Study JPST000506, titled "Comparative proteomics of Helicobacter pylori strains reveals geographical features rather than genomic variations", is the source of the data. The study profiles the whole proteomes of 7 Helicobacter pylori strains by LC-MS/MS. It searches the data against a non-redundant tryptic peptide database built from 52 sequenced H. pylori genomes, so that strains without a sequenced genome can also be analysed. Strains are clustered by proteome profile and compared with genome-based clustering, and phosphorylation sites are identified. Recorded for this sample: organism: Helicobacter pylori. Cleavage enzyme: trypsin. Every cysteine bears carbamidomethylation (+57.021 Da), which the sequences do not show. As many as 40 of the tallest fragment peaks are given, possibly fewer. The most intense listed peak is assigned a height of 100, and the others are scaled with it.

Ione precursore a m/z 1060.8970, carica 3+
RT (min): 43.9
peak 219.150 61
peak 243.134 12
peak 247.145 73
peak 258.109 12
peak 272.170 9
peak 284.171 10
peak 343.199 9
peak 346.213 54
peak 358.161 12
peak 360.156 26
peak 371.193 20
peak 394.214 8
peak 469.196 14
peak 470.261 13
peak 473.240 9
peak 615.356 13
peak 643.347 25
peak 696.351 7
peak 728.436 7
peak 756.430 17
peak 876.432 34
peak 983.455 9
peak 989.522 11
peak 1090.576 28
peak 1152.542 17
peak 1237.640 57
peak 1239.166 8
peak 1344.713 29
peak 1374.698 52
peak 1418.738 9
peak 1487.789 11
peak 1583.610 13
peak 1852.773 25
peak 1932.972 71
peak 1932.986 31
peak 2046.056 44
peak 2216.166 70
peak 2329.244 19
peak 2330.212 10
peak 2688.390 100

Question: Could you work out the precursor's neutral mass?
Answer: In daltons, 3179.669, from (m/z − 1.00728) × 3.

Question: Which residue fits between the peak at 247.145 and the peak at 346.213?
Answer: Delta = 99.068; match: valine (V) (residue mass 99.068).

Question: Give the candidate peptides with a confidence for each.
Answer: VFVFPDFLGLLPNSFLHFTLGAQNAYPR
Chance of being right: 99%

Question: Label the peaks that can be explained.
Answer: 219.150 a2 | 247.145 b2 | 272.170 y2 | 343.199 int(TLGA) | 346.213 b3 | 360.156 int(FPD) | 394.214 int(FVF) | 473.240 int(PDFL) | 643.347 int(PDFLGL) | 696.351 int(PNSFLH) | 876.432 y8 | 989.522 y9 | 1090.576 y10 | 1237.640 y11 | 1344.713 y24++ | 1374.698 y12 | 1487.789 y13 | 1932.972 y17 | 2046.056 y18 | 2216.166 y20 | 2329.244 y21 | 2688.390 y24

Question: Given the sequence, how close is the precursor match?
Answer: The theoretical m/z is 1060.8938, which gives an error of +3.0 ppm.

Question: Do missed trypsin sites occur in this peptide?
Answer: No, none.

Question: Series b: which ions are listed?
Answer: b2 and b3.

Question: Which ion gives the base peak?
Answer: The signal at m/z 2688.390 corresponds to y24, namely the last 24 residues (PDFLGLLPNSFLHFTLGAQNAYPR), charge 1+.